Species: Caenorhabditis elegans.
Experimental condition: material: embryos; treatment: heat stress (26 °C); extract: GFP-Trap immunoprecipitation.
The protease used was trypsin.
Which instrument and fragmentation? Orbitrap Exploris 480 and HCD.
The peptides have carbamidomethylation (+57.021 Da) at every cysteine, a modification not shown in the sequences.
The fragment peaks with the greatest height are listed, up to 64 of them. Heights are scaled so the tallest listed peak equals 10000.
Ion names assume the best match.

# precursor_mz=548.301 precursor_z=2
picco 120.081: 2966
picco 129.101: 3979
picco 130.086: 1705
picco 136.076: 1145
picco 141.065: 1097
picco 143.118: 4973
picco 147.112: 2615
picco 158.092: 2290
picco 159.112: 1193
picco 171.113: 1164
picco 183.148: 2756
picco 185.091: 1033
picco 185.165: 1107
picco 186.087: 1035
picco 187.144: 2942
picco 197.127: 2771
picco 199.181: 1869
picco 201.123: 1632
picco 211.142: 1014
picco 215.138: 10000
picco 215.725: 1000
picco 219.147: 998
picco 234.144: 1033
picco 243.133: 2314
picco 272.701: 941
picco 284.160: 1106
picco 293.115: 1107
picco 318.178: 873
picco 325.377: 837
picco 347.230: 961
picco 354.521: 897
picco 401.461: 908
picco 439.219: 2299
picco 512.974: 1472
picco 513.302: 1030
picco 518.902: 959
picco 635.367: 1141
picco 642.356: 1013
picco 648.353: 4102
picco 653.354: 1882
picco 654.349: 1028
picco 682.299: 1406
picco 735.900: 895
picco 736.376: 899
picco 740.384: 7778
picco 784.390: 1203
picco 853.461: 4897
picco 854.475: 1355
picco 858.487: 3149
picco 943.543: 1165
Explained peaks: 147.112 is y1 +K; 439.219 is y3 +YE; 653.354 is y5 +TL; 740.384 is y6 +S; 853.461 is y7 +I; 243.133 is b2 +EI; 129.101 is y1-H2O; 130.086 is y1-NH3; 318.178 is y5-H2O(2+); 215.138 is a2; 136.076 is Imm-Y
Best candidate: EIISTLYEK - confident, 99%
Mods: none; Formula: C50H82N10O17; Bond coverage: 5 of 8; From protein: Hydroxyacid-oxoacid transhydrogenase, mitochondrial (hphd-1, Q9U2M4); Precursor neutral mass: 1094.587 Da; Residues whose order the peaks leave open: E1-I2, T5-L6, Y7-E8